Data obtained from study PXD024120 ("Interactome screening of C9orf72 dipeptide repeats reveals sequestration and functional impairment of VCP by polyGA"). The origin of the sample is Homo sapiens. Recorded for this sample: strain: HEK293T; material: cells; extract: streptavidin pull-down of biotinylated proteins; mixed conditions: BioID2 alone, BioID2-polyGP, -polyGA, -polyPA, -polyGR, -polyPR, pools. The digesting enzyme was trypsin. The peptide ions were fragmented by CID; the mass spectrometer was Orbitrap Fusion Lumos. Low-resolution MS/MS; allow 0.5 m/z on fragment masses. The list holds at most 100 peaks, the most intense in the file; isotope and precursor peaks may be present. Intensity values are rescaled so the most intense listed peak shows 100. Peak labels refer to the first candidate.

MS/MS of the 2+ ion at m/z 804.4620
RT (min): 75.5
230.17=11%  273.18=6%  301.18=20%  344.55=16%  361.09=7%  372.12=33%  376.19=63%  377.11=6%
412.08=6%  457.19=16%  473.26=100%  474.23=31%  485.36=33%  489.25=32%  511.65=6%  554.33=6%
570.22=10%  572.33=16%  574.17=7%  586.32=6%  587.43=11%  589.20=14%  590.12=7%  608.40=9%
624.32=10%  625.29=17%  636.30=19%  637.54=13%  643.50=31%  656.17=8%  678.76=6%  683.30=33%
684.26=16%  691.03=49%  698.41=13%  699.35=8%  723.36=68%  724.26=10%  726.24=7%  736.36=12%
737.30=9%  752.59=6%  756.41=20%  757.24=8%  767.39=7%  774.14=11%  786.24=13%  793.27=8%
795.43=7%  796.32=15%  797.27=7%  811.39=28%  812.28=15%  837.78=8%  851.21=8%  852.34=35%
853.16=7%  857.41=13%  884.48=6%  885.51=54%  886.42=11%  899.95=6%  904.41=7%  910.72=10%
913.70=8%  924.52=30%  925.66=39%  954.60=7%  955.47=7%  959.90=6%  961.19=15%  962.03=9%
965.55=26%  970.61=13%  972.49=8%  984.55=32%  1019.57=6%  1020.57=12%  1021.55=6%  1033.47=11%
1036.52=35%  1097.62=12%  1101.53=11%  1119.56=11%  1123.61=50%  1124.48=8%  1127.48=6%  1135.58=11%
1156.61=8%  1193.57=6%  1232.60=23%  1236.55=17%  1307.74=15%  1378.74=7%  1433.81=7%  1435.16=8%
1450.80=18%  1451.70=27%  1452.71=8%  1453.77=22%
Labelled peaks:
y1 376.19
y3 589.20
y4 736.36
y6 984.55
y7 1097.62
y9 2+ 691.03
b5 624.32
b8 1019.57
b10 1232.60
y2-H2O 457.19
y3-NH3 572.33
precursor-H2O 2+ 795.43
y1 isotope 377.11
y3 isotope 590.12
Putative peptide: NLPWLFTFNVK(tmt)
Certainty: leaning, 75%
Not ruled out: none close